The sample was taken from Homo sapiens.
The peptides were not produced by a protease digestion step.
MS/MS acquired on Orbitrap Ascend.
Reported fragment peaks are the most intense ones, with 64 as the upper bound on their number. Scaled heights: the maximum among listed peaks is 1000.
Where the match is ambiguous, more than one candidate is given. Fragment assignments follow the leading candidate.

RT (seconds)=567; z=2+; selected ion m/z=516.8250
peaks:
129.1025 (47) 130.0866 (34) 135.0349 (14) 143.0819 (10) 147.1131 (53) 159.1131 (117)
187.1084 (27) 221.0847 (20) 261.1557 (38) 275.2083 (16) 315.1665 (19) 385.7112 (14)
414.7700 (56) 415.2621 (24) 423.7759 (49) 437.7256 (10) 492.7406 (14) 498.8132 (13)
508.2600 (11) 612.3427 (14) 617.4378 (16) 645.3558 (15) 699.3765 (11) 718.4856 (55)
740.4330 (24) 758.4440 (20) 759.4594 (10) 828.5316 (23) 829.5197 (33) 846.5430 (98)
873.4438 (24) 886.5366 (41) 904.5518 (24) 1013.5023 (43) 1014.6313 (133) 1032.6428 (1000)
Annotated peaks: 147.1131 y1+, 275.2083 y2+, 904.5518 y8+, 645.3558 b6+, 758.4440 b7+, 886.5366 b8+, 129.1025 y1-H2O+, 130.0866 y1-NH3+, 740.4330 b7-H2O+, 1032.6428 parent+
Assignment: KSKTEALKK
Confidence: 75%
Other possibilities: KLSTSGAIKK (confidence 10%)
More than one sequence is compatible with the scan.
Measured neutral mass: 1031.635 Da